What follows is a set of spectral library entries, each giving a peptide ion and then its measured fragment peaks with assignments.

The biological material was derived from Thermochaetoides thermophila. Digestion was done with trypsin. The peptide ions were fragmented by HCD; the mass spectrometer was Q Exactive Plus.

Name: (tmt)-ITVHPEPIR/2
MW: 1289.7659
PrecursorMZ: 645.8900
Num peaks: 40
149.551 13
149.559 22
175.119 60 y1+
230.170 72 intact tag
232.140 24
248.180 28
288.202 40 y2+
315.258 14 a1+
322.186 74
343.253 21 b1+
344.213 17
368.228 21 y3-NH3+
385.255 34 y3+
444.300 13 b2+
498.267 14
543.370 24 b3+
611.350 27 y5+
612.305 16
612.806 19
613.306 100
623.886 27
636.883 18 p-H2O++
652.434 12 a4+
680.427 39 b4+
687.386 16
748.409 19 y6+
835.416 12
902.422 15
903.425 24
904.425 38
906.523 32 b6+
948.522 45 y8+
968.424 12
1004.508 44
1058.556 18
1069.487 13
1133.660 17
1134.585 30
1135.662 21
1136.650 53
Probability correct: 99%

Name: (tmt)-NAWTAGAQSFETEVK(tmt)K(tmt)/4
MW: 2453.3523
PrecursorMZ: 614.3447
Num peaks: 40
120.080 17 immonium F
136.075 15
173.128 15
201.123 17
230.170 32 intact tag
376.275 92 y1+
394.210 24
438.735 15
491.302 23
523.343 52
531.849 42 y5++
596.370 42 y6++
601.328 21 b3+
610.865 26
637.386 100
669.905 48 y7++
674.329 54
675.387 27
684.365 18 b4-H2O+
692.341 99
702.376 26 b4+
713.420 76 y8++
719.413 16
724.922 23
749.403 28
762.327 32
766.429 88
768.938 23 y9-NH3++
773.412 20 b5+
777.458 25
781.463 16
805.424 54
830.434 42 b6+
862.380 33
875.408 23
876.468 43
901.471 22 b7+
945.482 64
963.493 49
966.544 23
Probability correct: 99%

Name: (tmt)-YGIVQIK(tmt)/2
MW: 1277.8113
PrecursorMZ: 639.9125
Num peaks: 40
110.071 5
120.080 4
136.075 5 immonium Y
173.149 6
173.468 10
186.152 4
230.170 63 intact tag
248.180 10
365.237 15 a1+
376.275 42 y1+
393.232 25 b1+
450.254 23 b2+
475.807 4
489.359 22 y2+
535.343 16 a3+
563.338 40 b3+
573.868 3
600.389 6 y3-NH3+
617.418 34 y3+
623.402 6
630.905 4 p-H2O++
631.402 8 p-NH3++
634.414 4 a4+
660.426 4
662.406 32 b4+
716.486 40 y4+
736.449 5
762.469 6 a5+
790.465 37 b5+
829.570 8 y5+
875.559 4 a6+
886.591 38 y6+
903.549 18 b6+
921.559 6
1049.654 22
1106.678 5
1120.691 9
1121.691 36
1123.699 64
1124.699 100
Probability correct: 99%

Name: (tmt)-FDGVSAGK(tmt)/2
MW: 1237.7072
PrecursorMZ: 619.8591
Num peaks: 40
110.071 4
120.510 3
173.149 4
173.464 5
175.118 2
186.152 3
230.169 39 intact tag
248.180 3
349.242 6 a1+
376.274 6 y1+
377.237 12 b1+
433.296 14 y2+
491.262 2
492.264 43 b2+
504.332 11 y3+
526.795 2
549.285 11 b3+
570.380 4
591.365 29 y4+
597.666 16
598.000 15
598.335 5
610.854 9 p-H2O++
648.354 18 b4+
690.433 4 y5+
708.367 2
735.387 11 b5+
747.455 47 y6+
788.414 3 b6-H2O+
806.424 9 b6+
817.434 3
818.937 2
862.482 22 y7+
881.453 7
1009.551 16
1066.577 7
1080.585 13
1081.585 34
1083.594 54
1084.594 100
Probability correct: 99%

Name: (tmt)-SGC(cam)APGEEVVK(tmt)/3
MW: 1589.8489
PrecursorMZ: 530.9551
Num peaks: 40
102.055 5 immonium E
155.081 8 internal PG
158.092 3
175.119 8
230.170 10 intact tag
256.129 6
259.092 3 internal EE
284.123 24 internal PGE
351.675 3
376.275 55 y1+
385.170 3
395.155 3
413.166 20 internal PGEE
443.246 8
474.340 4
475.343 92 y2+
493.789 3 y7++
506.258 6 a3+
509.333 17
514.282 3
521.300 6
521.793 6
522.328 8
534.253 32 b3+
574.412 30 y3+
577.295 26 a4+
604.288 5
605.290 100 b4+
685.444 4 y4-H2O+
703.454 19 y4+
759.365 18 b6+
832.498 4 y5+
860.412 5 a7+
871.505 3 y6-H2O+
885.496 4
888.407 21 b7+
889.517 9 y6+
906.555 4
989.455 5 a8+
1017.450 30 b8+
Probability correct: 99%